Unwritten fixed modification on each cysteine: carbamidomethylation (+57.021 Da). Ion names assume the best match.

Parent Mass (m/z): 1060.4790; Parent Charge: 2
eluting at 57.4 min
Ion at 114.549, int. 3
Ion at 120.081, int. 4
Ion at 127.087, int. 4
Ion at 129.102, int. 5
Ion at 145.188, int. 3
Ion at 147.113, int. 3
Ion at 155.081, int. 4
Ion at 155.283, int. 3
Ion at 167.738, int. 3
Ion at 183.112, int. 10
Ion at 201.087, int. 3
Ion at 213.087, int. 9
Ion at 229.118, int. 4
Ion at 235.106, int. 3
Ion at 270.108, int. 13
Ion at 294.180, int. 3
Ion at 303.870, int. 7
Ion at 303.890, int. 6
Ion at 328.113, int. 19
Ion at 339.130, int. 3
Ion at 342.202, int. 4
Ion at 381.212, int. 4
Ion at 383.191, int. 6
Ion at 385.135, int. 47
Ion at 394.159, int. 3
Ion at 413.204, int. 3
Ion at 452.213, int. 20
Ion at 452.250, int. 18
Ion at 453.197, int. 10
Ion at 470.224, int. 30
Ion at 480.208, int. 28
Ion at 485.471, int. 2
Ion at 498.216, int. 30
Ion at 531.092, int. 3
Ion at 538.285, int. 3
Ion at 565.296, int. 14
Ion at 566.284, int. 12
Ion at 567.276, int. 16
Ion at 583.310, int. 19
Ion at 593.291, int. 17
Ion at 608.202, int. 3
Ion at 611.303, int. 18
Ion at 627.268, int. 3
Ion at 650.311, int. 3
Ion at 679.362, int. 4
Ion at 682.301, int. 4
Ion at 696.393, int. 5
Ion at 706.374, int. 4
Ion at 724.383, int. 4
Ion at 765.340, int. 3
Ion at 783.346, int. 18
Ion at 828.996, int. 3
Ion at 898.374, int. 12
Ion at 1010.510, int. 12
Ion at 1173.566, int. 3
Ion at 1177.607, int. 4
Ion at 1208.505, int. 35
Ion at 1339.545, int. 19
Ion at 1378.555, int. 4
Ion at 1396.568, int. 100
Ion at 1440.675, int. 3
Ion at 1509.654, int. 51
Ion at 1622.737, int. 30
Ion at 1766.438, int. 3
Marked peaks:
147.113  y1 +K
294.180  y2 +F
381.212  y3 +S
452.250  y4 +A
567.276  y5 +D
682.301  y6 +D
783.346  y7 +T
898.374  y8 +D
1208.505  y10 +FY
1339.545  y11 +M
1396.568  y12 +G
1509.654  y13 +L
1622.737  y14 +L
155.081  b2 +GP
270.108  b3 +D
385.135  b4 +D
498.216  b5 +I
611.303  b6 +L
724.383  b7 +L
129.102  y1-H2O
765.340  y7-H2O
1378.555  y12-H2O
480.208  b5-H2O
593.291  b6-H2O
706.374  b7-H2O
127.087  a2
470.224  a5
583.310  a6
696.393  a7
213.087  PD internal
229.118  DI internal
235.106  SF internal
328.113  PDD internal
342.202  DIL internal
120.081  imm F
Likeliest peptide: GPDDILLGMFYDTDDASFK, probability 0.99
PTMs: none
Monoisotopic mass: 2118.9456 Da
Precursor error: -1.0 ppm
Explained intensity: 79%
Bond coverage: 16 of 18
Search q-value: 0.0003
Neutral mass: 2118.943 Da

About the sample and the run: The analysed material came from Homo sapiens. For digestion, trypsin was used. Which instrument and fragmentation? Q Exactive and HCD.